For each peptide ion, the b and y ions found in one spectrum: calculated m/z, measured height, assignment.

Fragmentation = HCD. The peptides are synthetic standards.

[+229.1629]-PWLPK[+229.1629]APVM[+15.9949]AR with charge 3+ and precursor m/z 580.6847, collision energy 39
1. 175.119|64 = y1+
2. 246.156|18 = y2+
3. 513.302|64 = b2+
4. 540.852|55 = b5++
5. 557.834|27 = y8++
6. 576.371|100 = b6++
7. 614.376|9 = y9++
8. 626.386|64 = b3+
9. 674.431|45 = b8++

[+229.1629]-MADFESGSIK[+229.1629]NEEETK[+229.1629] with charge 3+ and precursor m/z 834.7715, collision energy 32
1. 361.211|24 = b1+
2. 376.276|60 = y1+
3. 432.248|11 = b2+
4. 477.323|19 = y2+
5. 547.275|69 = b3+
6. 606.366|15 = y3+
7. 668.380|26 = y7++
8. 694.343|9 = b4+
9. 724.922|9 = y8++
10. 735.409|18 = y4+
11. 762.910|24 = b10++
12. 768.438|12 = y9++
13. 796.948|12 = y10++
14. 819.932|12 = b11++
15. 823.386|18 = b5+
16. 840.464|24 = y11++
17. 864.451|19 = y5+
18. 884.453|18 = b12++
19. 904.986|10 = y12++
20. 910.418|10 = b6+
21. 948.974|15 = b13++
22. 978.520|100 = y13++
23. 1013.496|14 = b14++
24. 1036.033|10 = y14++
25. 1064.019|6 = b15++
26. 1071.552|38 = y15++
27. 1167.555|7 = b9+
28. 1335.752|6 = y7+

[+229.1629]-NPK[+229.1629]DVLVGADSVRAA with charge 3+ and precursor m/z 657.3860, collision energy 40
1. 161.092|3 = y2+
2. 317.193|4 = y3+
3. 344.213|42 = b1+
4. 399.766|3 = b3++
5. 416.262|3 = y4+
6. 441.266|1 = b2+
7. 457.279|100 = b4++
8. 503.294|45 = y5+
9. 506.813|30 = b5++
10. 563.355|24 = b6++
11. 612.889|8 = b7++
12. 618.321|3 = y6+
13. 641.400|9 = b8++
14. 676.919|3 = b9++
15. 689.358|2 = y7+
16. 734.432|14 = b10++
17. 746.379|15 = y8+
18. 765.446|1 = y13++
19. 777.948|4 = b11++
20. 813.972|12 = y14++
21. 827.482|2 = b12++
22. 845.448|10 = y9+
23. 913.551|2 = b4+
24. 958.532|6 = y10+
25. 1057.600|11 = y11+
26. 1172.627|4 = y12+

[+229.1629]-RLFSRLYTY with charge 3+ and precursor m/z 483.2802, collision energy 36
1. 182.081|100 = y1+
2. 193.639|33 = b1++
3. 250.181|3 = b2++
4. 283.129|42 = y2+
5. 323.716|6 = b3++
6. 367.232|8 = b4++
7. 386.271|6 = b1+
8. 445.282|22 = b5++
9. 501.824|11 = b6++
10. 583.356|11 = b7++
11. 633.880|6 = b8++
12. 733.456|6 = b4+
13. 802.409|11 = y6+
14. 949.478|14 = y7+
15. 1062.562|14 = y8+

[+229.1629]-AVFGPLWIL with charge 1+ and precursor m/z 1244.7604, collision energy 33
1. 301.207|65 = b1+
2. 400.276|100 = b2+
3. 431.265|2 = y3+
4. 547.344|65 = b3+
5. 604.366|60 = b4+
6. 641.402|2 = y5+
7. 701.418|9 = b5+
8. 814.502|49 = b6+
9. 1000.582|18 = b7+
10. 1113.666|5 = b8+

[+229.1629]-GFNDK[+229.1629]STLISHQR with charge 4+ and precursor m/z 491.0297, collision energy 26
1. 220.622|7 = y3++
2. 264.138|20 = y4++
3. 303.178|13 = y2+
4. 320.680|20 = y5++
5. 377.222|7 = y6++
6. 440.236|27 = y3+
7. 510.798|53 = b5++
8. 527.268|100 = y4+
9. 548.303|7 = b3+
10. 554.314|20 = b6++
11. 596.333|27 = b12+++
12. 604.837|73 = b7++
13. 640.353|47 = y5+
14. 661.379|87 = b8++
15. 717.922|13 = b9++
16. 753.437|20 = y6+

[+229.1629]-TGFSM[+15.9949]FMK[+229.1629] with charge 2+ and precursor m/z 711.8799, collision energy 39
1. 331.218|47 = b1+
2. 376.276|77 = y1+
3. 388.239|40 = b2+
4. 507.316|100 = y2+
5. 535.308|40 = b3+
6. 622.340|44 = b4+
7. 654.385|35 = y3+
8. 769.375|3 = b5+
9. 888.452|3 = y5+
10. 1092.542|2 = y7+

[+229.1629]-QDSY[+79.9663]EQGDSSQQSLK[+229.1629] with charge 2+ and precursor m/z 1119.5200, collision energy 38
1. 358.229|58 = b1+
2. 376.276|100 = y1+
3. 473.256|99 = b2+
4. 489.360|33 = y2+
5. 560.288|18 = b3+
6. 561.304|6 = y8++
7. 576.392|51 = y3+
8. 704.450|23 = y4+
9. 803.317|13 = b4+
10. 832.509|13 = y5+
11. 919.541|14 = y6+
12. 932.360|27 = b5+
13. 1006.573|41 = y7+
14. 1060.419|21 = b6+
15. 1117.440|7 = b7+
16. 1178.621|15 = y9+
17. 1232.467|29 = b8+

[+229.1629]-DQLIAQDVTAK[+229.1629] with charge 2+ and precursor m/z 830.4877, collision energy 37
1. 345.197|61 = b1+
2. 376.276|51 = y1+
3. 447.313|35 = y2+
4. 473.256|87 = b2+
5. 548.361|40 = y3+
6. 586.340|100 = b3+
7. 647.429|44 = y4+
8. 699.424|63 = b4+
9. 762.456|21 = y5+
10. 770.461|29 = b5+
11. 890.514|16 = y6+
12. 898.520|13 = b6+
13. 961.552|39 = y7+
14. 1013.547|39 = b7+
15. 1074.636|15 = y8+
16. 1112.615|10 = b8+
17. 1187.720|5 = y9+
18. 1213.663|5 = b9+
19. 1284.700|3 = b10+
20. 1315.778|4 = y10+

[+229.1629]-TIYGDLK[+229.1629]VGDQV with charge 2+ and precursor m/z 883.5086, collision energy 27
1. 331.218|8 = b1+
2. 444.302|10 = b2+
3. 517.262|1 = y5+
4. 607.365|7 = b3+
5. 625.381|8 = b7++
6. 664.387|2 = b4+
7. 674.916|17 = b8++
8. 703.426|3 = b9++
9. 760.940|100 = b10++
10. 779.414|18 = b5+
11. 824.969|17 = b11++
12. 892.498|3 = b6+
13. 987.604|15 = y7+
14. 1159.652|4 = y9+
15. 1249.756|1 = b7+
16. 1322.715|7 = y10+
17. 1435.799|3 = y11+

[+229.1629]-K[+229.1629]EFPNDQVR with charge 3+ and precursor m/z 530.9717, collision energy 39
1. 175.119|46 = y1+
2. 274.187|4 = y2+
3. 294.218|11 = b1++
4. 358.739|68 = b2++
5. 364.688|4 = y6++
6. 402.246|55 = y3+
7. 432.273|58 = b3++
8. 480.800|3 = b4++
9. 517.273|7 = y4+
10. 537.821|21 = b5++
11. 587.428|2 = b1+
12. 595.335|100 = b6++
13. 631.316|6 = y5+
14. 659.364|27 = b7++
15. 708.898|12 = b8++
16. 728.369|29 = y6+
17. 863.539|2 = b3+
18. 875.437|10 = y7+
19. 1004.480|5 = y8+

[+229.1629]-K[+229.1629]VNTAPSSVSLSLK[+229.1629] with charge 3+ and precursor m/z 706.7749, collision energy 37
1. 294.218|6 = b1++
2. 343.752|6 = b2++
3. 376.276|52 = y1+
4. 400.773|31 = b3++
5. 451.297|80 = b4++
6. 486.816|100 = b5++
7. 489.360|32 = y2+
8. 535.342|8 = b6++
9. 573.850|4 = y9++
10. 576.392|79 = y3+
11. 578.858|31 = b7++
12. 587.428|14 = b1+
13. 622.374|43 = b8++
14. 671.908|16 = b9++
15. 686.497|6 = b2+
16. 689.476|29 = y4+
17. 715.424|25 = b10++
18. 771.966|2 = b11++
19. 776.508|69 = y5+
20. 800.539|12 = b3+
21. 815.482|9 = b12++
22. 875.576|14 = y6+
23. 901.587|19 = b4+
24. 962.608|14 = y7+
25. 972.624|36 = b5+
26. 1049.640|14 = y8+
27. 1146.693|36 = y9+
28. 1156.709|4 = b7+
29. 1217.730|4 = y10+
30. 1243.741|5 = b8+
31. 1342.809|2 = b9+
32. 1429.842|2 = b10+
33. 1432.821|1 = y12+
34. 1531.889|1 = y13+

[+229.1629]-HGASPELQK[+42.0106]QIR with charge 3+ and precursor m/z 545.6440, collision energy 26
1. 175.119|23 = y1+
2. 248.147|10 = b3++
3. 288.203|14 = y2+
4. 291.664|24 = b4++
5. 293.687|6 = y4++
6. 340.190|15 = b5++
7. 357.716|11 = y5++
8. 367.229|6 = b1+
9. 404.711|89 = b6++
10. 414.259|26 = y6++
11. 416.262|26 = y3+
12. 461.253|32 = b7++
13. 495.288|28 = b3+
14. 525.282|27 = b8++
15. 527.306|100 = y8++
16. 570.822|10 = y9++
17. 582.320|90 = b4+
18. 586.367|49 = y4+
19. 610.335|17 = b9++
20. 674.365|17 = b10++
21. 714.426|76 = y5+
22. 730.907|6 = b11++
23. 808.415|37 = b6+
24. 827.510|41 = y6+
25. 921.499|14 = b7+
26. 956.552|14 = y7+
27. 1049.558|6 = b8+
28. 1053.605|11 = y8+

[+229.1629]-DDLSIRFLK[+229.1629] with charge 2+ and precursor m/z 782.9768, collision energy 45
1. 345.197|30 = b1+
2. 376.276|55 = y1+
3. 460.224|100 = b2+
4. 465.266|5 = b6++
5. 489.360|28 = y2+
6. 553.368|20 = y7++
7. 573.308|26 = b3+
8. 636.428|25 = y3+
9. 660.340|45 = b4+
10. 773.424|11 = b5+
11. 929.525|6 = b6+
12. 1105.729|10 = y7+
13. 1220.756|11 = y8+